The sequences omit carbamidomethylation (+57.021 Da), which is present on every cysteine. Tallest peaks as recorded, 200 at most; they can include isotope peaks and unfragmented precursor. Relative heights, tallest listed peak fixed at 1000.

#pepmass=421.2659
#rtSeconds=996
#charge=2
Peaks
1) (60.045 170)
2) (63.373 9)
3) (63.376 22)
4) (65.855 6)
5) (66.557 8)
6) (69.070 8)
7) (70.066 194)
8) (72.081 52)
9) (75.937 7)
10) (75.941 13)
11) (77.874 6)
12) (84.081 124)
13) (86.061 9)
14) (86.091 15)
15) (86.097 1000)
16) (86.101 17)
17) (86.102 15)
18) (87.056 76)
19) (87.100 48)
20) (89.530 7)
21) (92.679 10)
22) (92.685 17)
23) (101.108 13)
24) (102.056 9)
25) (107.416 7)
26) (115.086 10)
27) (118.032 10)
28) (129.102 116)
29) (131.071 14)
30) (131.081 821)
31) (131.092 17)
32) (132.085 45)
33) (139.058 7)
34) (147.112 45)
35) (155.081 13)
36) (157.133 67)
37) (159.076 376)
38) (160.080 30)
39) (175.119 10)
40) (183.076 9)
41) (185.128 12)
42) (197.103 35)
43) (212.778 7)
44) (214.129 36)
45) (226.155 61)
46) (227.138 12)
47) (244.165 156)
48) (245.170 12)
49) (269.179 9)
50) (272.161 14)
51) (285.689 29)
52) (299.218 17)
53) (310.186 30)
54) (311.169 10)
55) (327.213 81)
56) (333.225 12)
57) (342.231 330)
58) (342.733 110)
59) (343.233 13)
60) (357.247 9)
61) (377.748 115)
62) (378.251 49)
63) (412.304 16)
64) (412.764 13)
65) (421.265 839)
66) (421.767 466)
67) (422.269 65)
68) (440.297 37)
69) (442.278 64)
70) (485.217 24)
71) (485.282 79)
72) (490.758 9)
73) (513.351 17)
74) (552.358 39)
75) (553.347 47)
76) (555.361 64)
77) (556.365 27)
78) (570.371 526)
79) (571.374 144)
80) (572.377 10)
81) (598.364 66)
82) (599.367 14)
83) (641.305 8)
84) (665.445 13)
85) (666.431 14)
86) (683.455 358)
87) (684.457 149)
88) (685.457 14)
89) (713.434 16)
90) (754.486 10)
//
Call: SAIGRLPK
Confidence: 99%
Formula: C37H68N12O10 | Precursor error: -1.1 ppm | Backbone bonds with an ion: 7 of 7 | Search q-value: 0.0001 | Measured neutral mass: 840.517 Da | Order not fixed by the main ion series: none
Ions assigned:
a1 60.045
immonium P 70.066
immonium K-NH3 84.081
immonium L/I 86.097
immonium K 101.108
y1-H2O 129.102
a2 131.081
a2 13C 132.085
y1 147.112
internal AI-CO 157.133
b2 159.076
b2 13C 160.080
internal AI 185.128
internal GR 214.129
y2-H2O 226.155
y2-NH3 227.138
y2 244.165
y2 13C 245.170
b3 272.161
y5^2+ 285.689
b4-H2O 311.169
internal IGR 327.213
y6^2+ 342.231
y6^2+ 13C 342.733
y6^2+ 13C2 343.233
y3 357.247
y7^2+ 377.748
y7^2+ 13C 378.251
precursor^2+ 421.265
precursor^2+ 13C 421.767
precursor^2+ 13C2 422.269
internal IGRL 440.297
b5 485.282
y4 513.351
y5-NH3 553.347
y5 570.371
y5 13C 571.374
y5 13C2 572.377
b6 598.364
b6 13C 599.367
y6-NH3 666.431
y6 683.455
y6 13C 684.457
y6 13C2 685.457
y7 754.486

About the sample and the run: Recorded for this sample: method: data-dependent acquisition. The digestion used trypsin. Fragment ions were generated by HCD.